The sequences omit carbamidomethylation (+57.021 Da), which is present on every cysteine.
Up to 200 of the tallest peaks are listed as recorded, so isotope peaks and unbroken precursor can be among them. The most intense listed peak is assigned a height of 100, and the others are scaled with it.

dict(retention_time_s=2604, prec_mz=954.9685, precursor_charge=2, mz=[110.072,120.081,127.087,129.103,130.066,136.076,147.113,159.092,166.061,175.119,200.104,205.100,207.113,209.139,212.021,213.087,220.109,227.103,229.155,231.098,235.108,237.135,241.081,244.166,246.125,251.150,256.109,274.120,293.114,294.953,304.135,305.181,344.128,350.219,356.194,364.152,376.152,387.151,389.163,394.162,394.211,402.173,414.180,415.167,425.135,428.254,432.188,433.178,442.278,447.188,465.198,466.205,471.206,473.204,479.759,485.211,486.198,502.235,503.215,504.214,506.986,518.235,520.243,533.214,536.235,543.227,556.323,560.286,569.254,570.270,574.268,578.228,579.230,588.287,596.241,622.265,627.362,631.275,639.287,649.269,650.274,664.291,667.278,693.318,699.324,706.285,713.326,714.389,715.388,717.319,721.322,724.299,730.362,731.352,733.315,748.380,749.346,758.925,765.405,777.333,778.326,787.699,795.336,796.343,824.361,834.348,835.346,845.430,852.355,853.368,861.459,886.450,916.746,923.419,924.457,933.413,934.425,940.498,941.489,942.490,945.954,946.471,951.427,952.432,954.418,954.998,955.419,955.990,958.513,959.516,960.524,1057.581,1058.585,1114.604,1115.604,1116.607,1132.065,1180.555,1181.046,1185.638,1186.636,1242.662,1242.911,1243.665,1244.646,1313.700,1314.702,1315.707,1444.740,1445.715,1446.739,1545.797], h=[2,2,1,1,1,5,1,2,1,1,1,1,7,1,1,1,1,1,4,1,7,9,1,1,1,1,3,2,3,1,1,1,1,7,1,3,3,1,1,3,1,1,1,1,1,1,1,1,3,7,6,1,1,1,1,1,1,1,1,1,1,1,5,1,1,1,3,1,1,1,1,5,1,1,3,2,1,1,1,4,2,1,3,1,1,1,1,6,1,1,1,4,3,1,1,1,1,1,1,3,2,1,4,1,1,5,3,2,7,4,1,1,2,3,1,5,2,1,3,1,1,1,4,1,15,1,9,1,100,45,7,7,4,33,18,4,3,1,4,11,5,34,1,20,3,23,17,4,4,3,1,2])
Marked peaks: 229.155 -> y2 +PL | 442.278 -> y4 +GR | 556.323 -> y5 +N | 627.362 -> y6 +A | 714.389 -> y7 +S | 861.459 -> y8 +F | 958.513 -> y9 +P | 479.759 -> y9^2 | 1057.581 -> y10 +V | 1114.604 -> y11 +G | 1185.638 -> y12 +A | 1242.662 -> y13 +G | 1313.700 -> y14 +A | 1444.740 -> y15 +M | 1545.797 -> y16 +T | 235.108 -> b2 +AY | 364.152 -> b3 +E | 465.198 -> b4 +T | 596.241 -> b5 +M | 667.278 -> b6 +A | 724.299 -> b7 +G | 795.336 -> b8 +A | 852.355 -> b9 +G | 951.427 -> b10 +V | 940.498 -> y9-H2O | 941.489 -> y9-NH3 | 447.188 -> b4-H2O | 578.228 -> b5-H2O | 649.269 -> b6-H2O | 706.285 -> b7-H2O | 777.333 -> b8-H2O | 834.348 -> b9-H2O | 933.413 -> b10-H2O | 207.113 -> a2 | 639.287 -> a6 | 824.361 -> a9 | 200.104 -> internal AGA | 213.087 -> internal ET-H2O | 231.098 -> internal ET | 293.114 -> internal YE | 304.135 -> internal TMA | 376.152 -> internal YET-H2O | 394.162 -> internal YET | 433.178 -> internal ETMA | 120.081 -> immonium F | 136.076 -> immonium Y | 466.205 -> b4 iso1 | 579.230 -> b5-H2O iso1 | 650.274 -> b6-H2O iso1 | 715.388 -> y7 iso1 | 796.343 -> b8 iso1 | 835.346 -> b9-H2O iso1 | 942.490 -> y9-NH3 iso1 | 952.432 -> b10 iso1 | 959.516 -> y9 iso1 | 960.524 -> y9 iso2 | 1058.585 -> y10 iso1 | 1115.604 -> y11 iso1 | 1116.607 -> y11 iso2 | 1186.636 -> y12 iso1 | 1243.665 -> y13 iso1 | 1314.702 -> y14 iso1 | 1315.707 -> y14 iso2
Top candidate: AYETMAGAGVPFSANGRPL
Assignment confidence: confident, 99%
Modifications: none
Theoretical neutral mass: 1907.9200 Da
Error: +1.3 ppm
Cleavages seen: 15 of 18
Taxon: Homo sapiens
Measured neutral mass: 1907.922 Da
Order not fixed by the main ion series: A1-Y2, G16-R17, P18-L19

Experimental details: The origin of the sample is Homo sapiens. How were the ions fragmented? By HCD.